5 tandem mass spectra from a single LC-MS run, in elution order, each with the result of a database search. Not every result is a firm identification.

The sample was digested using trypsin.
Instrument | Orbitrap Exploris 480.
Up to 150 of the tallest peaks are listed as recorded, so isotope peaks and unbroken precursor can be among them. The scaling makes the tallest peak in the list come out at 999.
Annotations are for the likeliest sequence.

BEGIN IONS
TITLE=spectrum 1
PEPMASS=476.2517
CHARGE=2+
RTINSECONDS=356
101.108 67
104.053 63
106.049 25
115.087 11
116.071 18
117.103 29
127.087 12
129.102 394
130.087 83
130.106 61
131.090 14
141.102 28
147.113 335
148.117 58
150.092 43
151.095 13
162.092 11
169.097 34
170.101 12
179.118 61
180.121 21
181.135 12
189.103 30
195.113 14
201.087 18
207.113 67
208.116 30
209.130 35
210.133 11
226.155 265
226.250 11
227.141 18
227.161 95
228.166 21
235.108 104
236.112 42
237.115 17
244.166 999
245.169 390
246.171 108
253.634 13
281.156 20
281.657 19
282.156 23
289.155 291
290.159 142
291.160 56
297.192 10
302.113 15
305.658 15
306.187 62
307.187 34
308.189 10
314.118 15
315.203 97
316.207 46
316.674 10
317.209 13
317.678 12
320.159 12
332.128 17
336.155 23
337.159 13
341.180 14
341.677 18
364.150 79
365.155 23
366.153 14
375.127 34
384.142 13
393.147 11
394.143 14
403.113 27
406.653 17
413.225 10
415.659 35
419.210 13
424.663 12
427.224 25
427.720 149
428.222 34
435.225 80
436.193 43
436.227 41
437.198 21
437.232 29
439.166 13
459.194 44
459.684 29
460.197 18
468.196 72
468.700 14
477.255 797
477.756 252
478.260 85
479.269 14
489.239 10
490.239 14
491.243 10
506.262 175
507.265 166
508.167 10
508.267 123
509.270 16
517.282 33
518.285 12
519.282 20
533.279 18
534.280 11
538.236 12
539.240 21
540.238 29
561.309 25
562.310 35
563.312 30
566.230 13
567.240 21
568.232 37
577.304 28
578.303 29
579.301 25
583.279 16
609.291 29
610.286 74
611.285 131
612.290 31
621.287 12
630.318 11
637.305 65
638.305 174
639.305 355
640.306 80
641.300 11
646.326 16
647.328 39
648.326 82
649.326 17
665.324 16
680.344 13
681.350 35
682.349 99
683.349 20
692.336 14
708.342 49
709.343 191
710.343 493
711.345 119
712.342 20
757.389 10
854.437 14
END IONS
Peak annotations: 101.108 immonium K, 104.053 immonium M, 129.102 y1-H2O, 130.087 y1-NH3, 130.106 y1-H2O isotope, 131.090 y1-NH3 isotope, 147.113 y1, 148.117 y1 isotope, 226.155 y2-H2O, 227.141 y2-NH3, 227.161 y2-H2O isotope, 228.166 y2-H2O 2nd isotope, 244.166 y2, 245.169 y2 isotope, 246.171 y2 2nd isotope, 315.203 a3, 316.207 a3 isotope, 317.209 a3 2nd isotope, 336.155 TYA internal, 489.239 b4-NH3, 506.262 b4, 577.304 b5, 680.344 a6, 708.342 b6
Peptide candidates: {"LQTYAMPK": 0.70}

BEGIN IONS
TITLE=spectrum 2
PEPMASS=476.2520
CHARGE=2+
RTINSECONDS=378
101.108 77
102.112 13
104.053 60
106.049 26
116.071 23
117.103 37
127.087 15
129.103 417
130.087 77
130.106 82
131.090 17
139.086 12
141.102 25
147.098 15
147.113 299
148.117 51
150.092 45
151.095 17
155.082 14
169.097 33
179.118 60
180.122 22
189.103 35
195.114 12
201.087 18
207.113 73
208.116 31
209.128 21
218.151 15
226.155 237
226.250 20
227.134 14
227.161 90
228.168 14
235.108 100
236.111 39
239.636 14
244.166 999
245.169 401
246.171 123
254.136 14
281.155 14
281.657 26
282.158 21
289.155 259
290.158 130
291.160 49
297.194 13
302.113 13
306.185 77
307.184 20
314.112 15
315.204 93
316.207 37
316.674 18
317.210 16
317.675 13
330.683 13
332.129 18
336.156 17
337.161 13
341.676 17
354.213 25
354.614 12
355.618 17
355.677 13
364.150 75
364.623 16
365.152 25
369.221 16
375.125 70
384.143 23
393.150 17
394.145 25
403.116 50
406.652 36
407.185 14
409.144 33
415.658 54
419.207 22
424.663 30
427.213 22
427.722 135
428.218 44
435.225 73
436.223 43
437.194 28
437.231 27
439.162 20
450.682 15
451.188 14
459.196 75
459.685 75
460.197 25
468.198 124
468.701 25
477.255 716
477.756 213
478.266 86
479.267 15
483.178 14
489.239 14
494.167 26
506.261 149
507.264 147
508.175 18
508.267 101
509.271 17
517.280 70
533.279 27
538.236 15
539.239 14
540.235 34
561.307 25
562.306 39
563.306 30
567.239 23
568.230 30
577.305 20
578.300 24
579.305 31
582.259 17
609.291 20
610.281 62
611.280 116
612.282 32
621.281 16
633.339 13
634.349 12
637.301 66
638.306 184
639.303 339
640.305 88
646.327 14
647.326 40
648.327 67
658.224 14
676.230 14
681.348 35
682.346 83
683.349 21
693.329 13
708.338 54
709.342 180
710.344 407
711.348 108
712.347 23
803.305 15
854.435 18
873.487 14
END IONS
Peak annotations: 101.108 immonium K, 102.112 immonium K isotope, 104.053 immonium M, 129.103 y1-H2O, 130.087 y1-NH3, 130.106 y1-H2O isotope, 131.090 y1-NH3 isotope, 147.113 y1, 148.117 y1 isotope, 226.155 y2-H2O, 227.161 y2-H2O isotope, 244.166 y2, 245.169 y2 isotope, 246.171 y2 2nd isotope, 315.204 a3, 316.207 a3 isotope, 317.210 a3 2nd isotope, 336.156 TYA internal, 355.677 y6++, 478.266 a4, 479.267 a4 isotope, 489.239 b4-NH3, 506.261 b4, 577.305 b5, 693.329 y6-NH3, 708.338 b6
Peptide candidates: {"LQTYAMPK": 0.60}

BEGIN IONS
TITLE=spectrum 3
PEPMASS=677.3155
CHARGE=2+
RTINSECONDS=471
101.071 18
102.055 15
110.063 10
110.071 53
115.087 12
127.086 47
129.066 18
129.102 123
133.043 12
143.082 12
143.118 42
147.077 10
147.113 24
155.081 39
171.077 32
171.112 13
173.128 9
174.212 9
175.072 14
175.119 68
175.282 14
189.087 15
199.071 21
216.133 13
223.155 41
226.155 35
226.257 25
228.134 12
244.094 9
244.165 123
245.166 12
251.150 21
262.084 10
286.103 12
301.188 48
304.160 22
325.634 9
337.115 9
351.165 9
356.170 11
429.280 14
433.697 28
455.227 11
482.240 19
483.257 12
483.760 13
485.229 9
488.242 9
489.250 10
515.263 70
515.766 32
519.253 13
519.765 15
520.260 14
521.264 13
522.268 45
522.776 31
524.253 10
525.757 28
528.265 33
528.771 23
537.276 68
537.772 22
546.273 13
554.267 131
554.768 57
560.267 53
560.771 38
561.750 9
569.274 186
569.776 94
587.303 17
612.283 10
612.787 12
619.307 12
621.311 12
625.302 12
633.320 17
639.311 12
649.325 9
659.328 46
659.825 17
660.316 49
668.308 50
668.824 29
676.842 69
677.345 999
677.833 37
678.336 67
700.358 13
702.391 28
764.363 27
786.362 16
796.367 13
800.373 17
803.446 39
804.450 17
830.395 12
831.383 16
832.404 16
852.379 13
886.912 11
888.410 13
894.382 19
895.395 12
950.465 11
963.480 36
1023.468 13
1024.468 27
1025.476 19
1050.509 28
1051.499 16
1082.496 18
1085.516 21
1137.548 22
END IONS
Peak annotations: 102.055 a1, 129.102 y1-H2O, 133.043 immonium C(cam), 147.113 y1, 189.087 a2, 199.071 b2-H2O, 226.155 y2-H2O, 244.165 y2, 245.166 y2 isotope, 286.103 b3-H2O, 301.188 y3, 429.280 y4, 482.240 y8++, 525.757 y9++, 560.267 y10-H2O++, 560.771 y10-H2O++ isotope, 569.274 y10++, 569.776 y10++ isotope, 612.787 y11++, 668.308 parent-H2O++, 702.391 y6, 803.446 y7, 804.450 y7 isotope, 963.480 y8, 1050.509 y9, 1137.548 y10
Peptide candidates: {"ESSSC[Carbamidomethyl]TC[Carbamidomethyl]LKGPK": 0.90}
PTMs: carbamidomethylation on C5 and carbamidomethylation on C7
Formula: C53H92N16O21S2
Error: +7.4 ppm

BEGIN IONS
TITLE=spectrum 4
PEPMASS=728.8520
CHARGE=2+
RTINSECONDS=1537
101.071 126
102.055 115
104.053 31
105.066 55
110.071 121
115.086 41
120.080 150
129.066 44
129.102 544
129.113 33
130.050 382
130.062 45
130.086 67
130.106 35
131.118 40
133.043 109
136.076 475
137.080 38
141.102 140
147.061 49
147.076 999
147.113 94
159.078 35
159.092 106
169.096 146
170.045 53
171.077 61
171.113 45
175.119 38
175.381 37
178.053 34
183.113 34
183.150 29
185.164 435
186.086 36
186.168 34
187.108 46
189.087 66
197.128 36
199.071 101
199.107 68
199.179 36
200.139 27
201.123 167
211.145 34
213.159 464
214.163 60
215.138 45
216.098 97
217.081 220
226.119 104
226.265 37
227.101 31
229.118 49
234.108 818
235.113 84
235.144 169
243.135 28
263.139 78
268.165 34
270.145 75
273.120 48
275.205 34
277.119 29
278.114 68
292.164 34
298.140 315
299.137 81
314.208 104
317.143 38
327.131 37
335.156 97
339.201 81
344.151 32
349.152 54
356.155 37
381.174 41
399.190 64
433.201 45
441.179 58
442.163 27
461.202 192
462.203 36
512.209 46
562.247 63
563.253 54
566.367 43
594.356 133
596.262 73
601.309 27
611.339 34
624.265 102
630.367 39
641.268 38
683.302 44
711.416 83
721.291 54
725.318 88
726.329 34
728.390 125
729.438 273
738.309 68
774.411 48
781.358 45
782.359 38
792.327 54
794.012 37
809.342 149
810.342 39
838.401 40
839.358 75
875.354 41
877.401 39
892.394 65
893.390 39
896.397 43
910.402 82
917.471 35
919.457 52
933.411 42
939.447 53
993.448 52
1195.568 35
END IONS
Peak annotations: 101.071 immonium Q, 102.055 immonium E, 129.066 y1-H2O, 130.050 y1-NH3, 136.076 immonium Y, 137.080 immonium Y isotope, 141.102 PA-CO internal, 147.076 y1, 169.096 PA internal, 171.077 TS-H2O internal, 171.113 TP-CO internal, 183.113 VT-H2O internal, 185.164 a2, 186.086 NA internal, 186.168 a2 isotope, 189.087 TS internal, 199.107 TP internal, 201.123 VT internal, 213.159 b2, 214.163 b2 isotope, 216.098 y2-H2O, 217.081 y2-NH3, 234.108 y2, 235.113 y2 isotope, 270.145 TPA internal, 278.114 YN internal, 298.140 PAE internal, 299.137 YY-CO internal, 314.208 b3, 317.143 y3-H2O, 327.131 YY internal, 335.156 y3, 349.152 YNA internal, 399.190 TPAE internal, 441.179 YYN internal, 461.202 PAEY internal, 462.203 PAEY internal isotope, 611.339 b6, 624.265 PAEYY internal, 683.302 y6, 738.309 PAEYYN internal, 774.411 b7, 919.457 b8-H2O
Peptide candidates: {"IVTPAEYYNATSQ": 0.90}
PTMs: none
Formula: C65H97N15O23
Error: +0.9 ppm

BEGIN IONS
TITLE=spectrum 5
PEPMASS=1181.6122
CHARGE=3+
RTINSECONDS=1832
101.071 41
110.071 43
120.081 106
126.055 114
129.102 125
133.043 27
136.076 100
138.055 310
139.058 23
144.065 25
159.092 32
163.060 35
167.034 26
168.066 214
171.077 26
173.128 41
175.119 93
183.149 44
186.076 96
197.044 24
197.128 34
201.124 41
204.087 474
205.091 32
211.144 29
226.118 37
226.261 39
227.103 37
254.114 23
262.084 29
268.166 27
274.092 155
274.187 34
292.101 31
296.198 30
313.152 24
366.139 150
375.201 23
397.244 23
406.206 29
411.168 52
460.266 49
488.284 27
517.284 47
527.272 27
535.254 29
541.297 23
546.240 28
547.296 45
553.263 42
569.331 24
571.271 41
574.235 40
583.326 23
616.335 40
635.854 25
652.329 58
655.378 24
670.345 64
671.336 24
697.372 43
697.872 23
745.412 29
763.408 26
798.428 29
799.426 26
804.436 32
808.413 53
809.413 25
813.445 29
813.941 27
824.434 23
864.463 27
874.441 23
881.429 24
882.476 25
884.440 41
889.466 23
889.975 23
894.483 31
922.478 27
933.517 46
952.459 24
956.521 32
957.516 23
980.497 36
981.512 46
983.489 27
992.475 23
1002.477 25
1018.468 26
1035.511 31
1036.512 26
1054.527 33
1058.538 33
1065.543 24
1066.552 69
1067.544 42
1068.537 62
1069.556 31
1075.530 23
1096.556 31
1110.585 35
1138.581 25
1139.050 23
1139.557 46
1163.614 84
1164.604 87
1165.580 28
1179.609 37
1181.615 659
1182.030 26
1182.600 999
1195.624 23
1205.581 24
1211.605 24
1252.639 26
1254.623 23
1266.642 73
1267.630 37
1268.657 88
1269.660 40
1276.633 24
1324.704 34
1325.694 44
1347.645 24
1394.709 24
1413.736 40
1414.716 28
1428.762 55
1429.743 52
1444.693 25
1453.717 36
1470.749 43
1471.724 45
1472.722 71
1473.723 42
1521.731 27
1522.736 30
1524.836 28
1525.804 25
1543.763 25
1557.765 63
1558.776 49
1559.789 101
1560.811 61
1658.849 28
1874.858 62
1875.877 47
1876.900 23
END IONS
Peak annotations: 101.071 immonium Q, 120.081 immonium F, 133.043 immonium C(cam), 136.076 immonium Y, 159.092 immonium W, 175.119 y1, 274.187 y2, 460.266 y3, 553.263 b6-H2O, 571.271 b6, 652.329 b7-H2O, 670.345 b7, 697.372 b14-H2O++, 697.872 b14-H2O++ isotope, 798.428 b8, 799.426 b8 isotope, 804.436 b16-H2O++, 813.445 b16++, 813.941 b16++ isotope, 884.440 b17-H2O++, 1065.543 b21++, 1066.552 y9, 1110.585 b11, 1181.615 parent+++, 1211.605 b12, 1324.704 b13, 1394.709 b14-NH3, 1413.736 y12, 1428.762 y26-NH3++, 1453.717 y13-NH3, 1470.749 y13, 1524.836 b15
Peptide candidates: {"ESGPSLVKPSQTLSLTC[Carbamidomethyl]TVSGFSLSSYGVIWVR": 0.90}
PTMs: carbamidomethylation on C17
Formula: C158H252N40O50S
Error: +0.6 ppm